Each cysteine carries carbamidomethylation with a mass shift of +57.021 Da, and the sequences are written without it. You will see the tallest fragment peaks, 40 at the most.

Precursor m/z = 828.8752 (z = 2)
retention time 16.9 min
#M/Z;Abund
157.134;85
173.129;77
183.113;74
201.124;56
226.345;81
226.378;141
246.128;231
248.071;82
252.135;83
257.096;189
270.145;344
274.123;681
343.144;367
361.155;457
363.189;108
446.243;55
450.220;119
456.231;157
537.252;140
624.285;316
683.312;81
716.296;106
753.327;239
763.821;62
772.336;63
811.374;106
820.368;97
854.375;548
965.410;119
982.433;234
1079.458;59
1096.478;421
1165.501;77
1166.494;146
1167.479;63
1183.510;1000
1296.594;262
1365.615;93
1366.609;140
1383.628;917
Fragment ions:
363.19 → y3 +SEK
450.22 → y4 +S
537.25 → y5 +S
624.29 → y6 +S
753.33 → y7 +E
854.38 → y8 +T
982.43 → y9 +Q
1096.48 → y10 +N
1183.51 → y11 +S
1296.59 → y12 +L
1383.63 → y13 +S
772.34 → y14 2+ +C
274.12 → b2 +LC
361.16 → b3 +S
965.41 → y9-NH3
1079.46 → y10-NH3
1165.50 → y11-H2O
1365.62 → y13-H2O
1366.61 → y13-NH3
683.31 → y13-H2O 2+
763.82 → y14-NH3 2+
343.14 → b3-H2O
456.23 → b4-H2O
246.13 → a2
820.37 → prec-NH3 2+
173.13 → int. SL-CO
183.11 → int. SL-H2O
201.12 → int. SL
248.07 → int. CS
Sequence: LCSLSNQTESSSSEK [firm, 99%]
Monoisotopic mass: 1655.7308 Da | Precursor mass error: +3.0 ppm | Share of listed intensity explained: 84% | Backbone bonds with an ion: 12 of 14 | Protein match: Probable E3 ubiquitin-protein ligase HECTD4 (HECTD4, Q9Y4D8) | Location: 1298-1312 | Organism: Homo sapiens | Neutral mass: 1655.736 Da | Order taken from the database: S13-K15

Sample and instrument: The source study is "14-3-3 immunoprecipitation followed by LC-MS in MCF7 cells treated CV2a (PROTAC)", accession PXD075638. The sample was prepared from Homo sapiens. Sample conditions: strain: MCF7; material: cells; extract: pan-14-3-3 immunoprecipitation. The proteins had been digested by trypsin. Spectra were acquired by HCD fragmentation; the instrument was Orbitrap Exploris 480.